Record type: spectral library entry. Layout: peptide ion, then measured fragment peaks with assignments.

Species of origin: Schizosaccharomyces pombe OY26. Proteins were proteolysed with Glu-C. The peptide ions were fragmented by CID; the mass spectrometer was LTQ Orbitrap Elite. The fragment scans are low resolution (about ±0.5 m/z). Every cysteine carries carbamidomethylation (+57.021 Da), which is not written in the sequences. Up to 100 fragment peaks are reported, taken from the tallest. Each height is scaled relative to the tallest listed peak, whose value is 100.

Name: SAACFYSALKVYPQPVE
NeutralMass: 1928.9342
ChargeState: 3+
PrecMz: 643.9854
mz: [794.11, 567.55, 892.24, 850.68, 582.47, 595.05, 569.27, 681.63, 344.14, 785.39, 562.10, 585.88, 1361.67, 529.70, 788.85, 745.48, 605.23, 570.65, 581.84, 599.82, 842.96, 802.51, 872.53, 827.72, 1362.60, 883.76, 561.43, 780.22, 871.71, 616.46, 851.94, 893.10, 1198.56, 760.26, 732.32, 667.71, 795.08, 492.81, 730.82, 585.12, 874.09, 547.37, 702.11, 771.17, 524.19, 744.82, 226.05, 700.39, 849.82, 729.77, 715.24, 526.06, 759.52, 887.35, 738.30, 345.14, 1199.66, 241.14, 746.87, 201.08, 971.36, 813.51, 735.95, 527.94, 566.79, 579.88, 606.85, 972.43, 673.59, 520.32, 754.24, 812.76, 842.27, 750.48, 574.89, 608.31, 580.57, 737.52, 672.32, 776.54, 197.23, 550.37, 909.44, 389.31, 724.51, 795.92, 563.21, 414.44, 801.77, 1046.80, 617.36, 513.41, 886.55, 953.51, 768.29, 576.34, 736.67, 422.46, 799.31, 602.58]
intensity: [100, 81, 45, 36, 29, 20, 17, 16, 15, 13, 12, 11, 11, 10, 10, 9, 9, 8, 8, 8, 8, 7, 7, 7, 7, 5, 5, 5, 5, 5, 4, 4, 4, 4, 4, 4, 4, 4, 4, 4, 4, 3, 3, 3, 3, 3, 3, 3, 3, 3, 3, 3, 3, 3, 3, 3, 3, 3, 3, 3, 2, 2, 2, 2, 2, 2, 2, 2, 2, 2, 2, 2, 2, 2, 2, 2, 2, 2, 2, 2, 2, 2, 2, 2, 2, 2, 2, 2, 2, 2, 2, 2, 2, 2, 2, 2, 2, 2, 2, 2]
ion: ["b14^2", null, "b16^2", "y14^2", null, null, "y5", "b12^2", "y3", null, null, null, "b12", null, null, null, null, null, null, "b11^2", null, null, null, null, "b12+i", null, null, null, null, null, null, null, "b11", null, "y6", null, null, null, null, null, null, null, null, null, null, null, null, "b6", null, null, null, null, null, null, null, null, "b11+i", null, null, null, "b9", null, null, null, null, null, null, null, null, null, null, null, null, null, null, null, null, null, null, null, null, null, null, null, null, null, null, null, null, null, null, null, null, null, null, null, null, null, null, null]
Probability correct: 0.99

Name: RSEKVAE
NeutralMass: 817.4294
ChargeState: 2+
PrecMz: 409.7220
mz: [322.29, 291.79, 336.23, 600.36, 501.33, 219.04, 286.66, 572.33, 345.25, 373.19, 148.00, 322.96, 582.34, 671.44, 601.57, 277.87, 300.65, 374.05, 313.69, 362.24, 338.17, 573.36, 502.33, 336.97, 583.33, 328.06, 672.53, 612.40, 283.11, 201.00, 484.31, 369.00, 184.02, 364.96, 327.19, 314.32, 313.09, 129.95, 262.28, 345.96, 518.33, 171.04, 342.54, 288.68, 287.26, 318.71, 363.99, 390.78, 319.92, 366.16, 356.09, 244.25, 377.81, 374.91, 173.21, 378.70, 662.45, 199.28, 321.22, 380.02, 271.34, 711.45, 351.14, 443.31, 363.11, 329.33, 523.43, 301.44, 195.21, 143.14, 347.97, 380.93, 155.18, 446.41, 391.84, 149.00, 369.94, 292.96, 343.23, 315.05, 307.24, 426.35, 227.21, 347.03, 299.94, 375.90, 689.59, 335.06, 355.26, 339.26, 348.97, 643.38, 283.92, 295.15, 276.32, 565.37, 442.02, 444.46, 367.02, 483.15]
intensity: [100, 67, 43, 38, 29, 29, 21, 19, 18, 18, 17, 14, 14, 13, 12, 9, 9, 9, 9, 8, 8, 7, 7, 6, 5, 5, 5, 5, 5, 4, 4, 4, 3, 3, 3, 3, 3, 3, 3, 3, 3, 3, 3, 3, 3, 3, 3, 2, 2, 2, 2, 2, 2, 2, 2, 2, 2, 2, 2, 2, 2, 2, 2, 2, 2, 2, 2, 2, 2, 2, 2, 2, 2, 2, 2, 2, 2, 2, 2, 2, 2, 2, 2, 2, 2, 2, 2, 2, 2, 2, 1, 1, 1, 1, 1, 1, 1, 1, 1, 1]
ion: [null, "b5-18^2", "b6^2", "b5", "b4", "y2", null, "a5", "a3", "b3", "y1", null, "b5-18", "b6", null, null, "b5^2", null, null, null, null, null, "b4+i", null, null, null, "b6+i", null, null, null, "b4-17", null, null, null, null, null, null, null, null, null, null, null, null, null, null, null, null, null, null, null, "b3-17", "b2", null, null, null, null, null, null, null, null, null, null, null, null, null, null, null, null, null, null, null, null, null, null, null, null, null, null, null, null, null, null, null, null, null, null, null, null, null, null, null, null, null, null, null, null, null, null, null, null]
Probability correct: 0.99

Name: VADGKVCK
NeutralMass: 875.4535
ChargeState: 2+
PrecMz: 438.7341
mz: [389.38, 706.37, 555.02, 353.83, 583.61, 591.36, 296.29, 777.45, 707.37, 575.00, 171.05, 406.21, 143.04, 380.40, 592.40, 370.33, 490.81, 778.46, 556.09, 286.15, 383.66, 491.65, 361.12, 540.96, 307.16, 344.71, 204.99, 570.29, 688.32, 730.45, 402.92, 411.45, 482.03, 476.83, 412.08, 374.69, 566.77, 574.16, 407.44, 759.39, 148.01, 534.32, 748.31, 617.33, 170.03, 546.38, 364.33, 333.29, 468.23, 377.78, 563.32, 571.66, 128.99, 130.02, 565.71, 689.38, 147.04, 395.30, 560.26, 349.77, 283.14, 400.11, 471.39, 384.54, 172.12, 355.12, 343.51, 187.04, 573.30, 393.38, 302.64, 547.05, 260.04, 372.06, 368.26, 731.59, 365.33, 390.73, 499.32, 345.45, 552.57, 316.17, 408.48, 535.43, 402.07, 561.83, 575.98, 500.12, 632.44, 186.25, 298.14, 463.22, 366.07, 760.36, 410.73, 545.69, 271.96, 532.56, 339.23, 287.13]
intensity: [100, 78, 61, 56, 45, 28, 27, 25, 23, 17, 17, 15, 15, 13, 10, 10, 9, 9, 9, 9, 8, 8, 7, 6, 6, 6, 6, 5, 5, 5, 5, 5, 5, 5, 5, 4, 4, 4, 4, 4, 4, 4, 4, 4, 4, 3, 3, 3, 3, 3, 3, 3, 3, 3, 3, 3, 3, 3, 3, 3, 3, 3, 2, 2, 2, 2, 2, 2, 2, 2, 2, 2, 2, 2, 2, 2, 2, 2, 2, 2, 2, 2, 2, 2, 2, 2, 2, 2, 1, 1, 1, 1, 1, 1, 1, 1, 1, 1, 1, 1]
ion: ["y7^2", "y6", null, "y6^2", null, "y5", "y5^2", "y7", "y6+i", null, "b2", "y3", "a2", "y7-18^2", "y5+i", null, null, "y7+i", null, "b3", null, null, null, null, "y2", null, null, "b6", "y6-18", "b7", null, null, null, null, null, null, null, null, null, "y7-18", null, "y4", null, null, null, null, null, null, null, null, null, null, null, null, null, null, "y1", null, null, null, null, null, "b5", null, null, null, null, null, null, null, null, null, null, null, null, "b7+i", null, null, null, null, null, null, null, "y4+i", null, null, null, null, null, null, null, null, null, null, null, null, null, null, null, null]
Probability correct: 0.99

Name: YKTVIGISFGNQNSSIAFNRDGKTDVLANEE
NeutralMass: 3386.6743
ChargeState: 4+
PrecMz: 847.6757
mz: [1041.13, 1190.80, 984.14, 940.27, 775.53, 776.88, 1181.82, 966.86, 1032.46, 1081.71, 1096.09, 897.24, 804.35, 1308.14, 605.36, 1161.66, 1105.06, 1307.15, 1162.52, 757.49, 1075.58, 896.40, 1038.54, 983.29, 975.13, 929.09, 1105.87, 1264.12, 805.69, 941.09, 1009.51, 956.24, 1031.59, 960.66, 1087.47, 1116.93, 675.79, 662.50, 1040.29, 730.83, 871.93, 796.11, 931.63, 1096.95, 1076.53, 794.07, 1034.29, 872.57, 976.05, 811.64, 942.00, 1000.68, 867.31, 1086.75, 1104.46, 1052.98, 758.78, 1217.49, 1051.80, 1066.60, 788.53, 1026.67, 999.83, 1144.58, 674.50, 1070.26, 817.51, 1023.92, 666.29, 1042.42, 866.44, 1067.62, 1163.43, 1189.73, 766.14, 910.53, 1182.77, 888.47, 1022.83, 1153.65, 575.38, 930.14, 1015.56, 899.14, 861.63, 1255.17, 1080.88, 744.25, 1180.64, 808.43, 995.60, 939.15, 758.11, 703.58, 1299.51, 1109.46, 922.06, 994.21, 696.69, 736.45]
intensity: [100, 91, 83, 58, 58, 40, 37, 30, 25, 24, 23, 23, 21, 19, 18, 18, 17, 17, 17, 16, 16, 16, 15, 14, 14, 14, 14, 13, 13, 13, 13, 13, 13, 12, 12, 12, 12, 12, 12, 12, 11, 11, 11, 11, 11, 11, 10, 10, 10, 10, 10, 10, 10, 9, 9, 9, 9, 9, 9, 8, 8, 8, 8, 8, 8, 8, 8, 8, 8, 8, 8, 8, 8, 8, 8, 8, 8, 8, 7, 7, 7, 7, 7, 7, 7, 7, 7, 7, 7, 7, 7, 7, 7, 7, 7, 7, 7, 7, 7, 7]
ion: [null, null, null, "y17^2", "b7", null, null, null, null, null, null, null, null, null, "b5", "y21^2", null, "y24^2", null, "b7-18", "y10", "y16^2", null, null, null, null, null, null, null, null, "b9", null, null, null, null, null, null, "b6", null, null, null, null, null, null, "y10+i", null, null, null, null, null, null, null, null, null, null, null, null, null, null, "b10", null, null, null, null, "y6", null, null, null, null, null, null, null, null, null, null, null, null, null, null, null, "y5", null, null, null, null, null, null, null, "b11", null, null, null, null, null, null, null, null, null, null, null]
Probability correct: 0.99

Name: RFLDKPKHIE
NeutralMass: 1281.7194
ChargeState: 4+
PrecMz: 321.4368
mz: [433.83, 276.23, 385.43, 434.54, 425.03, 245.43, 370.10, 376.31, 379.37, 490.50, 335.73, 227.00, 623.39, 503.02, 277.12, 287.14, 138.65, 362.88, 226.14, 511.87, 416.98, 360.24, 209.00, 148.02, 261.11, 532.36, 207.00, 129.03, 285.05, 259.17, 289.36, 364.47, 279.01, 369.29, 275.14, 244.12, 395.58, 408.82, 129.96, 443.39, 367.48, 293.08, 341.49, 372.90, 210.95, 251.21, 378.55, 148.94, 231.04, 387.35, 120.04, 398.27, 376.99, 624.46, 358.97, 345.12, 473.73, 288.19, 476.32, 415.85, 512.57, 295.09, 346.27, 294.25, 520.88, 286.04, 257.41, 102.01, 291.22, 375.64, 279.95, 243.13, 342.76, 250.16, 263.36, 249.20, 533.36, 386.56, 227.96, 157.21, 494.29, 405.41, 262.08, 407.48, 329.64, 481.30, 436.84, 184.18, 426.12, 390.14, 411.07, 290.14, 191.28, 352.32, 280.80, 606.40, 271.25, 278.10, 347.29, 380.64]
intensity: [100, 60, 42, 34, 28, 25, 24, 23, 21, 21, 18, 18, 16, 16, 15, 14, 14, 14, 14, 13, 13, 12, 11, 11, 11, 11, 10, 9, 9, 8, 8, 7, 7, 7, 7, 7, 7, 6, 6, 6, 6, 6, 6, 6, 5, 5, 5, 5, 5, 5, 5, 5, 5, 5, 5, 4, 4, 4, 4, 4, 4, 4, 4, 4, 4, 4, 4, 3, 3, 3, 3, 3, 3, 3, 3, 3, 3, 3, 3, 3, 3, 3, 3, 3, 3, 3, 3, 3, 3, 3, 3, 3, 3, 2, 2, 2, 2, 2, 2, 2]
ion: ["y7^2", "a2", null, "b7-18^2", null, null, null, "y6^2 or y9^3", "b6^2 or b9^3", "y8^2", null, null, "y5", null, null, "b2-17", null, null, null, "b8^2", null, null, null, "y1", "y2", "b4", null, "a1", null, null, null, null, null, null, null, null, null, null, null, null, null, null, null, null, null, null, null, null, null, null, "imm F", "y3", null, "y5+i", null, null, null, null, null, null, null, null, null, null, null, null, null, null, null, null, null, null, null, null, null, null, "b4+i", null, null, null, null, null, null, null, null, null, null, null, null, null, null, null, null, null, null, null, null, null, null, null]
Probability correct: 0.99

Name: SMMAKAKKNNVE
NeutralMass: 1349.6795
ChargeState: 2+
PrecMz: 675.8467
mz: [602.63, 802.38, 588.48, 567.06, 593.93, 493.42, 620.31, 579.97, 930.53, 731.39, 985.58, 854.52, 803.40, 783.41, 350.06, 611.55, 421.14, 558.61, 552.93, 1001.57, 785.40, 584.37, 544.59, 218.95, 484.77, 931.51, 501.25, 638.37, 571.44, 748.41, 585.31, 328.16, 305.04, 465.96, 784.41, 837.49, 621.31, 1132.64, 876.45, 456.23, 968.54, 610.08, 855.49, 986.57, 549.33, 1002.81, 732.38, 604.25, 422.20, 766.46, 913.49, 630.96, 644.72, 550.39, 586.32, 622.39, 632.43, 530.29, 228.97, 984.57, 428.00, 1133.62, 439.42, 969.82, 649.79, 556.26, 479.32, 593.25, 402.19, 749.42, 714.33, 190.94, 535.84, 755.41, 972.46, 435.41, 475.35, 457.30, 470.76, 767.47, 522.77, 639.41, 543.94, 786.36, 272.00, 637.30, 869.37, 540.51, 486.92, 990.56, 576.34, 403.15, 440.70, 877.42, 886.44, 973.52, 345.14, 738.42, 551.54, 592.27]
intensity: [100, 30, 27, 20, 18, 18, 16, 14, 14, 13, 12, 11, 11, 11, 11, 10, 10, 10, 10, 10, 8, 8, 7, 7, 7, 7, 7, 7, 7, 7, 6, 6, 6, 6, 6, 6, 6, 6, 6, 6, 5, 5, 5, 5, 5, 5, 5, 5, 5, 5, 5, 4, 4, 4, 4, 4, 4, 4, 3, 3, 3, 3, 3, 3, 3, 3, 3, 3, 3, 3, 3, 3, 3, 3, 3, 2, 2, 2, 2, 2, 2, 2, 2, 2, 2, 2, 2, 2, 2, 2, 2, 2, 2, 2, 2, 2, 2, 2, 2, 2]
ion: ["b11^2", "y7", null, "y10^2", null, null, "b6", null, "y8", "y6", null, null, "y7+i", null, "b3", null, "b4", null, "b10^2", "y9", "y7-17", null, null, null, null, "y8+i", null, null, null, "b7", null, null, null, null, null, null, "b6+i", "y10", "b8", null, null, null, null, null, "b5", null, "y6+i", null, null, null, "y8-17", null, null, null, null, null, null, null, null, "y9-17", null, "y10+i", null, null, null, null, null, null, null, "b7+i", "y6-17", null, null, null, "b9-18", null, "y4", null, null, null, null, null, null, "y7-17+i", null, null, null, null, null, "b9", null, null, null, "b8+i", null, null, null, null, null, null]
Probability correct: 0.99